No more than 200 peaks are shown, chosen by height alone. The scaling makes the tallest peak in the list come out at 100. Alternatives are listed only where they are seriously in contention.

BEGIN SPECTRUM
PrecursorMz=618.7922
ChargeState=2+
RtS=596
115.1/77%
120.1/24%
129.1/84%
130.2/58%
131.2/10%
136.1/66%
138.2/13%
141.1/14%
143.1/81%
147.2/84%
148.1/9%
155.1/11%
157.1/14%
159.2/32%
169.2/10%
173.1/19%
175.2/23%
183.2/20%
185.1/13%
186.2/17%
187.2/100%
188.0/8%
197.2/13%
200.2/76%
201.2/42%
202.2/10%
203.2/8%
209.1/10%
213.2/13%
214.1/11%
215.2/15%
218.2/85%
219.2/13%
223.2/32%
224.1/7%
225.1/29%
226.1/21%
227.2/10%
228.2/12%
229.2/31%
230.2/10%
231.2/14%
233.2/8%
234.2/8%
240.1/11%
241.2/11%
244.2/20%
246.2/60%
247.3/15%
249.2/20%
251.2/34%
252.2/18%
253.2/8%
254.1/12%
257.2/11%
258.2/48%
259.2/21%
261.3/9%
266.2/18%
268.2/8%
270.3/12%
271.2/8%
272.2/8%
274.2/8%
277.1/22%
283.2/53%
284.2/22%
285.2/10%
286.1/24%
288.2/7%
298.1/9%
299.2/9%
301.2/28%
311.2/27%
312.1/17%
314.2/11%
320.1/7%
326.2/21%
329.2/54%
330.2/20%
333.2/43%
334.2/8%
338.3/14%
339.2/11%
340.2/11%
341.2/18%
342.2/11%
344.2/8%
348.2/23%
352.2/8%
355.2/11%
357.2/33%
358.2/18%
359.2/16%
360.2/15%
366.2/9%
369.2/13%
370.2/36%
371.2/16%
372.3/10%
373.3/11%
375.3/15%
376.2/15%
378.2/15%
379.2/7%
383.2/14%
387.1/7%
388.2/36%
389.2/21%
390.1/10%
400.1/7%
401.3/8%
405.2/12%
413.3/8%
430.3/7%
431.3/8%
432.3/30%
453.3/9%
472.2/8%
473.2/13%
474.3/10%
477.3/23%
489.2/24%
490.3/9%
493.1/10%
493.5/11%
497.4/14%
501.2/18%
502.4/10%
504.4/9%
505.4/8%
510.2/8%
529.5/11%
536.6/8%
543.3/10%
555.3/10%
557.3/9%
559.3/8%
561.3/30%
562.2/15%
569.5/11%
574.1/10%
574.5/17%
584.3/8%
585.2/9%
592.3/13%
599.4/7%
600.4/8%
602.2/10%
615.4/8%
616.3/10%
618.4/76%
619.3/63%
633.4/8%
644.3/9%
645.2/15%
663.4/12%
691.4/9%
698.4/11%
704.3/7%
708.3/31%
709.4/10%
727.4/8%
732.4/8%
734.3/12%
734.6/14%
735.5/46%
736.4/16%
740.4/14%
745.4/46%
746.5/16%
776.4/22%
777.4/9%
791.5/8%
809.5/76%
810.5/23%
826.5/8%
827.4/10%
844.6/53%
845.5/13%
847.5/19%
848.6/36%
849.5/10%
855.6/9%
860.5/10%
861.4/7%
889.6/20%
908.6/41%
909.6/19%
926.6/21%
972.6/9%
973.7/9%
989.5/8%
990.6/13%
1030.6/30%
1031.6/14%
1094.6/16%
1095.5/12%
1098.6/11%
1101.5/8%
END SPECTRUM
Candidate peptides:
* AAGEVTM[+15.9949]EVDAK (0.99)
Modifications: oxidation on M7
Formula: C50H85N13O21S
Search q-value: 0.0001
Taxon: Apis mellifera
Stretches of unproven order: G3-E4
Interpreted peaks: 115.1 is a2; 129.1 is y1-H2O; 143.1 is b2; 147.2 is y1; 200.2 is b3 or y2-H2O; 218.2 is y2; 311.2 is b4-H2O; 329.2 is b4; 333.2 is y3; 432.3 is y4; 561.3 is y5; 708.3 is y6; 709.4 is y6 isotope; 791.5 is y7-H2O; 809.5 is y7; 810.5 is y7 isotope; 908.6 is y8; 909.6 is y8 isotope; 1094.6 is y10; 1095.5 is y10 isotope

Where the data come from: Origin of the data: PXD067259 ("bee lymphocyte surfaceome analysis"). Source organism: Apis mellifera. The sample: material: hemocytes; extract: cell-surface tryptic shaving peptides. Protein cleavage by trypsin. MS/MS on Orbitrap Exploris 240, fragmentation by HCD. Fragment m/z values are accurate only to about 0.5.